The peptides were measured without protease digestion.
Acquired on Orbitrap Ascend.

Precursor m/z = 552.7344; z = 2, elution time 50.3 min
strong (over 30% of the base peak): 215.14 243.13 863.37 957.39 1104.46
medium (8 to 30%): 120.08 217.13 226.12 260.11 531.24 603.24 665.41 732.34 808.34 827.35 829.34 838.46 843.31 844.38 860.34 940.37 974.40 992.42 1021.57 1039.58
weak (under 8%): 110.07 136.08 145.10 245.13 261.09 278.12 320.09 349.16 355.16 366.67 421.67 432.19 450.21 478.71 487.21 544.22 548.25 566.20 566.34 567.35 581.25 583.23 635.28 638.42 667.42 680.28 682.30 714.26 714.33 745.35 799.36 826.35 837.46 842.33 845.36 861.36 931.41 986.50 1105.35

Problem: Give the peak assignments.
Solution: {"110.07": "Imm-H", "120.08": "Imm-F", "217.13": "a2", "245.13": "b2", "260.11": "y2-H2O", "261.09": "y2-NH3", "278.12": "y2", "355.16": "internal PQE", "421.67": "y7-H2O++", "544.22": "precursor-NH3++", "603.24": "y5", "680.28": "internal PQEGMH", "714.26": "y6-H2O", "799.36": "a7", "827.35": "b7", "842.33": "y7-H2O", "843.31": "y7-NH3", "860.34": "y7", "940.37": "y8-NH3", "957.39": "y8", "1104.46": "precursor"}

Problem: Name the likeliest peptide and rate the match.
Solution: FPQEGMHQM
Probability correct: 99%

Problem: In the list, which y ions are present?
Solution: y2, y5, y7 and y8.